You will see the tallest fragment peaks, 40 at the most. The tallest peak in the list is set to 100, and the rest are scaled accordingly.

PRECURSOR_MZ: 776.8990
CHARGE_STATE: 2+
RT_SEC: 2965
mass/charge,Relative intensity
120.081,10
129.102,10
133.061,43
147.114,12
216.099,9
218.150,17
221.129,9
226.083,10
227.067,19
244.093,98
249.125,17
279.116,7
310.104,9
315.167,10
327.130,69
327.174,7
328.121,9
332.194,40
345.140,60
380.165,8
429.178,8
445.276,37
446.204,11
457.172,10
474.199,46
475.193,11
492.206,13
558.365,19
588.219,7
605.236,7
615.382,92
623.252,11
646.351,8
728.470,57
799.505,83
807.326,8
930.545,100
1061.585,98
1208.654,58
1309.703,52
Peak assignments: 120.081 F immonium, 129.102 y1-H2O, 147.114 y1, 216.099 a2, 218.150 y2, 221.129 TF-CO internal, 226.083 b2-H2O, 227.067 b2-NH3, 244.093 b2, 249.125 TF internal, 279.116 FM internal, 315.167 y3-NH3, 327.130 b3-H2O, 332.194 y3, 345.140 b3, 380.165 TFM internal, 445.276 y4, 474.199 b4-H2O, 492.206 b4, 558.365 y5, 605.236 b5-H2O, 615.382 y6, 623.252 b5, 646.351 y12-H2O^2, 728.470 y7, 799.505 y8, 807.326 b7-H2O, 930.545 y9, 1061.585 y10, 1208.654 y11, 1309.703 y12
Interpretation: DQTFMMALGLLNAK (0.99)
Modified residues: none
Mass error: +2.9 ppm
Intensity explained: 91%
Backbone bonds with an ion: 12 of 13
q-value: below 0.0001
Organism: Cellulophaga lytica
Measured neutral mass: 1551.783 Da
Residues whose order the peaks leave open: D1-Q2

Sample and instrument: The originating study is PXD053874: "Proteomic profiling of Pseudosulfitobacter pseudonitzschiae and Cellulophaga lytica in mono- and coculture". The study covers Cellulophaga lytica and Pseudosulfitobacter pseudonitzschiae. Sample details: material: cells from agar colonies; medium: RMAR agar (1.2% agar). The protein sample was treated with trypsin for digestion. Fragmentation: HCD; instrument: Orbitrap Exploris 480.